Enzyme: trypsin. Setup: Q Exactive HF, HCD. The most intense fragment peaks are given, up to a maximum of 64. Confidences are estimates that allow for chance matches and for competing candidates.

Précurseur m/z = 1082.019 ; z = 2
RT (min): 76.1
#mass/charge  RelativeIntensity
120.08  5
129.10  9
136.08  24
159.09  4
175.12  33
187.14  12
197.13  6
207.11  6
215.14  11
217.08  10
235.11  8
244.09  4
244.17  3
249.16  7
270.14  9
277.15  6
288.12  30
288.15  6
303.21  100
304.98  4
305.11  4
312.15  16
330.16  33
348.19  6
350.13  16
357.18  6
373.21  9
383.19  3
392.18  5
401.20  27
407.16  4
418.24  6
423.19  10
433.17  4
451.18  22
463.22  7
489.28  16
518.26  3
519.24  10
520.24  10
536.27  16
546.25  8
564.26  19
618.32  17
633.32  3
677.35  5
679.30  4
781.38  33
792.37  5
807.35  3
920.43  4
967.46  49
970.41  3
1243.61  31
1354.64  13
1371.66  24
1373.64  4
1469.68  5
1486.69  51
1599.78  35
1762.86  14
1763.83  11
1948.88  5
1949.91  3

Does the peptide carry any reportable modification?
No modification to report.

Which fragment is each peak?
175.12	y(1)
303.21	y(2)
418.24	y(3)
489.28	y(4)
618.32	y(5)
781.38	y(6)
967.46	y(7)
1243.61	y(9)
1371.66	y(10)
1486.69	y(11)
1599.78	y(12)
215.14	b(2)
330.16	b(3)
401.20	b(4)
564.26	b(5)
677.35	b(6)
792.37	b(7)
920.43	b(8)
1354.64	y(10)-NH3
197.13	b(2)-H2O
312.15	b(3)-H2O
383.19	b(4)-H2O
546.25	b(5)-H2O
187.14	a(2)
373.21	a(4)
536.27	a(5)
207.11	internal AY-CO
217.08	internal TD
235.11	internal AY
244.09	internal DQ
249.16	internal YL-CO
277.15	internal YL
288.12	internal TDA
348.19	internal AYL
350.13	internal DAY
357.18	internal LDQ
392.18	internal YLD
407.16	internal DQY
451.18	internal TDAY
463.22	internal DAYL
520.24	internal YLDQ
136.08	immonium Y
159.09	immonium W

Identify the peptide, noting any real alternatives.
1. ITDAYLDQYLWYEADKR (firm, 99%)

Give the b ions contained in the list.
b2, b3, b4, b5, b6, b7 and b8.

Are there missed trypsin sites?
1 altogether: after K16.

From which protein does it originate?
Pre-mRNA-processing-splicing factor 8 (Prpf8, Q99PV0), residues 917 to 933.

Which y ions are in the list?
y1, y2, y3, y4, y5, y6, y7, y9, y10, y11 and y12.